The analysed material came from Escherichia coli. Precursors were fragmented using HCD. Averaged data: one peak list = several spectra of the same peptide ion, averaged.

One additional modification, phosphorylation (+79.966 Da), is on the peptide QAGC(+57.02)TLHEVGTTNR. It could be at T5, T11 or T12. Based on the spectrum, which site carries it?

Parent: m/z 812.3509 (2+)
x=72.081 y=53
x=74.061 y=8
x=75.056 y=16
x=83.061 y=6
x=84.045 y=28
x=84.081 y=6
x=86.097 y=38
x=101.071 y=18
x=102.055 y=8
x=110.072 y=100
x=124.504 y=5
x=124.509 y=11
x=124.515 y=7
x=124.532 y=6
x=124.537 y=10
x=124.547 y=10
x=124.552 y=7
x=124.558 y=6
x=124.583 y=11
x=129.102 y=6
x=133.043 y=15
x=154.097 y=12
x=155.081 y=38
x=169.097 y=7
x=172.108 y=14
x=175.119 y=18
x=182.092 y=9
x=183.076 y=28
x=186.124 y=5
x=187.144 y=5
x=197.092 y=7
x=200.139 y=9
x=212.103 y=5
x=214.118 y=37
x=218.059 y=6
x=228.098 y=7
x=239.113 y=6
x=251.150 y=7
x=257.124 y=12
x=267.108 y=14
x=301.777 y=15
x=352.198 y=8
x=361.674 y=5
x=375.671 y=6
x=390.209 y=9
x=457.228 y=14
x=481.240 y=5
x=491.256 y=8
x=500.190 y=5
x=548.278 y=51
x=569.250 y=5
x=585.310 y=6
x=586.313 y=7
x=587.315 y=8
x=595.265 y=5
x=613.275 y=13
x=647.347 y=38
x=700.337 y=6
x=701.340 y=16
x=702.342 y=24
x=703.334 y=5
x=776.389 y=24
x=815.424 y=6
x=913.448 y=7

T5 fits y5 at 548.278, y6 at 647.347 and y7 at 776.389; the alternative, T11, fails to. Judged by y5 at 548.278, y6 at 647.347 and y7 at 776.389, the fit is to T5 and not to T12. The site is T5, and the peptide is written QAGC(+57.02)T(+79.97)LHEVGTTNR.

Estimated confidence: high, 99%
Fragment ions:
immonium H	110.072
immonium V	72.081
y5	548.278
immonium L/I	86.097
y6	647.347
b2-NH3	183.076
immonium E-H2O	84.045
y7	776.389
a1	101.071
y1	175.119
immonium C(cam)	133.043
a2	172.108
y8²⁺	457.228
HE internal	267.108
b6-H3PO4	613.275
b3	257.124
b2-H2O	182.092
y3	390.209
immonium T	74.061
immonium E	102.055
y4	491.256
LH internal	251.150
y8	913.448
b3-H2O	239.113
b7-H3PO4²⁺	375.671
GC(+57.02) internal	218.059
b5-H3PO4	500.190